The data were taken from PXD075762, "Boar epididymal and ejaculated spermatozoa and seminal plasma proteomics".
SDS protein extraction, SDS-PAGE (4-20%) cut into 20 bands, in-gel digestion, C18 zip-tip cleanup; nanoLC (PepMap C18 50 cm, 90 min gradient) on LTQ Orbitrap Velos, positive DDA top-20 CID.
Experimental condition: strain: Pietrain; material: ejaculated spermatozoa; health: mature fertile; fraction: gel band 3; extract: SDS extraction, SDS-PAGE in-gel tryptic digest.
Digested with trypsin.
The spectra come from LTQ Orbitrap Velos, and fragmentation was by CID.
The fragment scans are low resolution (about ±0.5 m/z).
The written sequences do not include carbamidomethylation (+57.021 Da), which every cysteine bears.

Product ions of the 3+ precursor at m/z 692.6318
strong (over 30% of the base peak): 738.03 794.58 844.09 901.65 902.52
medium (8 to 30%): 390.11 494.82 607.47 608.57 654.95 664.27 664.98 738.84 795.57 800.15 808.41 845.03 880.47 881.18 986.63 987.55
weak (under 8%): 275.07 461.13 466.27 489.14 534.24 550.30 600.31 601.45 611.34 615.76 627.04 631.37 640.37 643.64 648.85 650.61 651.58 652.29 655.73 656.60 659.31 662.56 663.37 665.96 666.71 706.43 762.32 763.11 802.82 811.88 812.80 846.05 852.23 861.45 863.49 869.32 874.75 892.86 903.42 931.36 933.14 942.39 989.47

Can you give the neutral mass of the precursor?
Take the m/z, subtract 1.00728, multiply what remains by 3, and you get 2074.874 Da.

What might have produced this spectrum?
NCDVLM(+15.99)NPQGPFSQCHR
Probability: 99%
Competing matches: none close

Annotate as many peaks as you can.
y(15)^2+ at 901.65 | y(13)^2+ at 794.58 | y(12)^2+ at 738.03 | y(14)^2+ at 844.09 | y(11)^2+ at 664.27 | y(10)^2+ at 607.47 | y(16)^3+ at 654.95 | b(3) at 390.11 | y(8)^2+ at 494.82 | b(2) at 275.07 | b(4) at 489.14 | b(7) at 863.49 | y(4) at 600.31 | y(7) at 931.36

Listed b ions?
b2, b3, b4 and b7.